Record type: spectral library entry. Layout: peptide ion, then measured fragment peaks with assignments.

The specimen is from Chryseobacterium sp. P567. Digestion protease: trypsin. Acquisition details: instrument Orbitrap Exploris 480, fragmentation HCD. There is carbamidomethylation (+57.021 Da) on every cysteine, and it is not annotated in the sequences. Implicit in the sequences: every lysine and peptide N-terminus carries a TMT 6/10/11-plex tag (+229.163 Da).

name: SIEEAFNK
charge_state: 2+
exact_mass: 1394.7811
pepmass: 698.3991
[110.07, 3]
[120.08, 10] <imm(F)>
[136.08, 2]
[137.63, 5]
[165.10, 3]
[173.15, 2]
[175.16, 6]
[176.16, 6]
[186.15, 2]
[188.16, 7]
[202.08, 12]
[229.17, 2]
[230.17, 86] <tag ion>
[276.13, 5]
[289.21, 9] <a1>
[299.19, 2]
[313.24, 3]
[317.20, 35] <b1>
[330.27, 2]
[376.28, 25] <y1>
[390.18, 2]
[402.29, 10] <a2>
[412.27, 3] <b2-H2O>
[430.29, 17] <b2>
[473.29, 3] <y2-NH3>
[473.33, 13]
[490.32, 24] <y2>
[531.33, 7] <a3>
[551.30, 2]
[559.33, 29] <b3>
[574.37, 2]
[619.84, 2]
[637.39, 22] <y3>
[660.37, 9] <a4>
[675.40, 2]
[675.89, 3]
[688.37, 37] <b4>
[689.39, 23] <p-H2O 2+>
[708.42, 31] <y4>
[721.44, 3]
[731.41, 5] <a5>
[759.41, 33] <b5>
[819.45, 2] <y5-H2O>
[837.46, 22] <y5>
[878.48, 6] <a6>
[893.49, 4]
[906.48, 20] <b6>
[948.50, 3] <y6-H2O>
[966.51, 26] <y6>
[992.52, 3] <a7>
[1020.52, 14] <b7>
[1021.51, 12]
[1038.53, 13]
[1079.59, 17] <y7>
[1081.54, 2]
[1148.61, 2]
[1166.62, 20]
[1202.62, 2]
[1203.62, 2]
[1219.65, 3]
[1220.64, 13]
[1221.64, 14]
[1237.66, 43]
[1238.66, 100]
Assignment confidence: 0.99

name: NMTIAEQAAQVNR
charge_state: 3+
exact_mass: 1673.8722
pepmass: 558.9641
[147.08, 4]
[155.08, 5]
[173.09, 11] <int AE-CO>
[175.12, 21] <y1>
[183.08, 4] <int AE-H2O>
[200.10, 15] <int QA>
[201.09, 29] <int AE>
[202.08, 10]
[230.17, 4] <tag ion>
[240.10, 17] <int EQ-H2O>
[249.64, 4]
[255.11, 4]
[258.11, 6] <int EQ>
[265.65, 5]
[271.14, 8] <int QAA>
[272.13, 13] <y2-NH3>
[274.66, 4]
[279.65, 22]
[288.65, 7]
[289.16, 16] <y2>
[311.13, 7] <int AEQ-H2O>
[329.15, 6] <int AEQ>
[336.19, 14]
[344.21, 17] <b1>
[345.20, 5]
[371.20, 6] <y3-NH3>
[380.71, 10]
[382.17, 5]
[384.71, 10]
[388.23, 22] <y3>
[445.24, 4]
[447.26, 5] <a2>
[475.25, 27] <b2>
[499.26, 11] <y4-NH3>
[516.29, 32] <y4>
[532.27, 8]
[544.78, 5]
[548.31, 7] <a3>
[570.30, 6] <y5-NH3>
[575.30, 3]
[576.30, 100] <b3>
[587.33, 78] <y5>
[641.34, 4] <y6-NH3>
[645.36, 4]
[658.36, 74] <y6>
[661.39, 14] <a4>
[671.37, 12] <b4-H2O>
[688.39, 4]
[689.38, 99] <b4>
[732.43, 4] <a5>
[760.42, 75] <b5>
[768.41, 4]
[769.39, 21] <y7-NH3>
[786.42, 34] <y7>
[861.47, 5] <a6>
[880.43, 6]
[889.46, 33] <b6>
[897.45, 6] <y8-H2O>
[898.44, 5] <y8-NH3>
[915.46, 17] <y8>
[960.61, 4]
[969.47, 3] <y9-NH3>
[986.50, 13] <y9>
[1017.52, 5] <b7>
Assignment confidence: 0.99

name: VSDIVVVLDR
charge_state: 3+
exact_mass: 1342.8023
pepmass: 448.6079
[112.09, 1] <imm(R-NH3)>
[115.09, 1]
[116.07, 2]
[120.08, 2]
[136.08, 2]
[158.06, 1]
[158.09, 3] <y1-NH3>
[171.15, 14] <int VV-CO>
[175.12, 31] <y1>
[185.16, 4] <int IV-CO>
[199.14, 8] <int VV>
[202.08, 12]
[213.16, 1] <int IV>
[229.12, 2] <int DI>
[230.17, 4] <tag ion>
[273.12, 9] <y2-NH3>
[290.15, 6] <y2>
[301.24, 2] <a1>
[329.24, 5] <b1>
[376.28, 2]
[386.20, 5] <y3-NH3>
[403.23, 24] <y3>
[416.27, 3] <b2>
[459.31, 3]
[485.27, 2] <y4-NH3>
[502.30, 36] <y4>
[513.29, 1] <b3-H2O>
[530.29, 3]
[531.30, 100] <b3>
[584.34, 1] <y5-NH3>
[589.86, 1]
[601.37, 47] <y5>
[616.39, 6] <a4>
[643.38, 2]
[644.38, 55] <b4>
[700.43, 7] <y6>
[715.45, 3] <a5>
[743.45, 22] <b5>
[842.51, 3] <b6>
Assignment confidence: 0.99